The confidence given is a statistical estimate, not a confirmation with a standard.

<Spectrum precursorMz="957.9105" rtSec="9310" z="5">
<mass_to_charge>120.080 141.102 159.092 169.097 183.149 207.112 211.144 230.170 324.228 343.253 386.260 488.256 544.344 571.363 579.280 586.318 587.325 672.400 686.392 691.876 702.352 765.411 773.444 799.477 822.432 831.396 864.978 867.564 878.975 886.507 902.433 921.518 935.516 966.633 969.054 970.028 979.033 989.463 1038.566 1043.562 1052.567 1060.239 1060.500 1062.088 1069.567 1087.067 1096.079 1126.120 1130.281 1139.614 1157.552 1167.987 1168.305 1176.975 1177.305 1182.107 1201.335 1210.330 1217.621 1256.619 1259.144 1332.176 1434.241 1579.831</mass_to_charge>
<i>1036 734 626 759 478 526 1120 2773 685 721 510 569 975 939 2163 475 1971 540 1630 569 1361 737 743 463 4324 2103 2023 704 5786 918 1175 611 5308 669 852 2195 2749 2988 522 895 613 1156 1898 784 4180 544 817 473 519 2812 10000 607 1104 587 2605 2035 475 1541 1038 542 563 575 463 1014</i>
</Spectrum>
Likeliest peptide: (+229.16)-ILDDLSPRDQFNLISFSGDATQWK(+229.16)PLLVPASAEDVNQAR [99%]
Monoisotopic mass: 4784.5179 Da
Error: -0.4 ppm
Matched intensity: 88%
Bond coverage: 29 of 38
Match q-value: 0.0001
From protein: Inter-alpha-trypsin inhibitor heavy chain 4 (ITIH4, A0ABI7XZM6)
Residues: 354-392
Fragment annotation: y11 1157.552; b13^2 878.975; b14^2 935.516; b12^2 822.432; b24^3 1069.567; y9 989.463; b26^3 1139.614; whole tag 230.170; b15^2 979.033; b27^3 1177.305; b15-18^2 970.028; y11^2 579.280; y7 831.396; b19^2 1182.107; y5 587.325; y10 1060.500; b4 686.392; b28^3 1210.330; y6 702.352; y8 902.433; int(PL) 211.144; b20^2 1217.621; Imm-F 120.080; y15 1579.831; int(WK(+229.16)) 544.344; b3 571.363; b6 886.507; b16-18^2 1043.562; y16^2 969.054; b17^2 1096.079; y17^2 1062.088; int(PA) 169.097; int(TQWK(+229.16)) 773.444; b11^2 765.411; int(PA-28) 141.102; b1 343.253; int(PLL) 324.228; Imm-W 159.092; b16^2 1052.567; b22^2 1332.176; y4 488.256; b10^2 691.876; b21-18^2 1259.144; b17-18^2 1087.067; y12 1256.619; int(QWK(+229.16)) 672.400; int(PL-28) 183.149; y18^2 1126.120; b5 799.477

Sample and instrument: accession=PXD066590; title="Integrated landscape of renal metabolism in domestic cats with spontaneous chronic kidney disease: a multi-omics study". The sample was obtained from Felis catus. Recorded for this sample: material: kidney medulla. Cleavage enzyme: trypsin. Note that the instrument was Orbitrap Fusion Lumos.